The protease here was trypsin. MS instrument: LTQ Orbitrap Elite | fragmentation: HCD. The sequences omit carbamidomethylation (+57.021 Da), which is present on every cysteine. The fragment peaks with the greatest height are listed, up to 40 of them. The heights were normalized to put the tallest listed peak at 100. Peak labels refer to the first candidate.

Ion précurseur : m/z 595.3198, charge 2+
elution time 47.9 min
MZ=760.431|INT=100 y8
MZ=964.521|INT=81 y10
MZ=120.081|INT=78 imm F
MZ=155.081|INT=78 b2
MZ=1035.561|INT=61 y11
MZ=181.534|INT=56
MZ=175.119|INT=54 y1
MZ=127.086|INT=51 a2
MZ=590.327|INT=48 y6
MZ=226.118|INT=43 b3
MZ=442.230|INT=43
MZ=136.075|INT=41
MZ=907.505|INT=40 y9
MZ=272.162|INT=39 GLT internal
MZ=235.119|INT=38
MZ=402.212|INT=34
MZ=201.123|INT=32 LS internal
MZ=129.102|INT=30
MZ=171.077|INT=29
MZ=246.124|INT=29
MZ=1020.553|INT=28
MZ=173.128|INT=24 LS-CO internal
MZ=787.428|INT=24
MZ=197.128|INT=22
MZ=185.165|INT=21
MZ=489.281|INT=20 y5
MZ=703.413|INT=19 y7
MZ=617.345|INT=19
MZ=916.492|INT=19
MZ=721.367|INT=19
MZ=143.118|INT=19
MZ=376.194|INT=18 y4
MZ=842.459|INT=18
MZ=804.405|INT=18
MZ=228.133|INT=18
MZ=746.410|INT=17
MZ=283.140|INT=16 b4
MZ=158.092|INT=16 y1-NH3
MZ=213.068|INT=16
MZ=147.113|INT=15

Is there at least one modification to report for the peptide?
Modifications to report: none.

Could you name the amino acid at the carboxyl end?
Arginine, written R.

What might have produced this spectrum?
GPAGFGLTLSGGR
Confidence: 99%

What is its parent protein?
PDZ domain-containing protein MAGIX (Magix, Q4KL35), residues 134 to 146.

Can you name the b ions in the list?
b2, b3 and b4.